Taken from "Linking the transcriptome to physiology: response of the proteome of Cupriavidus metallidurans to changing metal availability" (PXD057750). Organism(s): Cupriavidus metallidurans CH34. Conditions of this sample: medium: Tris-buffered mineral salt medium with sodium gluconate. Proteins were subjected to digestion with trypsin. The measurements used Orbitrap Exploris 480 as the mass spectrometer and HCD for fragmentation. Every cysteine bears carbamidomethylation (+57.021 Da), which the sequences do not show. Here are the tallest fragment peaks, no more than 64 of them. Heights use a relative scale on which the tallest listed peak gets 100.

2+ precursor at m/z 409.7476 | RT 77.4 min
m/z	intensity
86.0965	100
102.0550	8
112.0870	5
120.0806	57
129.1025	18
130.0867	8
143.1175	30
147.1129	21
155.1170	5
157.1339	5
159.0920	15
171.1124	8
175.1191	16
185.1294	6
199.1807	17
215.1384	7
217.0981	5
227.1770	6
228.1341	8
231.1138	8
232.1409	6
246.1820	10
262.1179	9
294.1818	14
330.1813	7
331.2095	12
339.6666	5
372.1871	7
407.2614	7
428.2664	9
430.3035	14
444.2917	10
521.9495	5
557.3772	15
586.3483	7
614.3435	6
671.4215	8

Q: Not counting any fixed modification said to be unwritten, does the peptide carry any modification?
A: None to report.

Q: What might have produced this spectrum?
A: FNLLVGR - 0.99

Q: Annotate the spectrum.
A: y1 = 175.1191; y2 = 232.1409; y3 = 331.2095; y4 = 444.2917; y5 = 557.3772; y6 = 671.4215; b2 = 262.1179; int(LL-CO) = 199.1807; int(LL) = 227.1770; int(NL) = 228.1341; L/I immonium = 86.0965; R-NH3 immonium = 112.0870; F immonium = 120.0806

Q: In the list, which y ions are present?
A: y1, y2, y3, y4, y5 and y6.